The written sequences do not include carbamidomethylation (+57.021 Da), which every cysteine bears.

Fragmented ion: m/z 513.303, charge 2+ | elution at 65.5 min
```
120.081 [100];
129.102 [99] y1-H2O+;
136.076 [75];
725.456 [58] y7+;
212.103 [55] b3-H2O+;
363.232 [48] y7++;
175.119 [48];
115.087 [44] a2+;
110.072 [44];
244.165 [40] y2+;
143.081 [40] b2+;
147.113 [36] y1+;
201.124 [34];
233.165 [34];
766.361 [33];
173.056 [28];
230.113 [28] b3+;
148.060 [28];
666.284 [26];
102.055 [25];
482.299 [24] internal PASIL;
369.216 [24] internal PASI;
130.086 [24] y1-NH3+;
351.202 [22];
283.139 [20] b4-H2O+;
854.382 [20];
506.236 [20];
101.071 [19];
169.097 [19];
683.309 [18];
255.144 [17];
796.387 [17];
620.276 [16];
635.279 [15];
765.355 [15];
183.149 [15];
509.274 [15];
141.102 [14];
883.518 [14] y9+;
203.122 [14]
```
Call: AASAPASILPK (confidence 99%)
Modified residues: none; Theoretical neutral mass: 1024.5917 Da; Protein match: Protein phosphatase 1 regulatory subunit 32 (DPMN_051940, A0A9D4HNU2); Residues: 138-148; Precursor neutral mass: 1024.591 Da

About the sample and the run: Organism: Dreissena rostriformis bugensis. Conditions of this sample: material: digestive gland. The protein sample was treated with trypsin for digestion. Acquired on Q Exactive HF-X.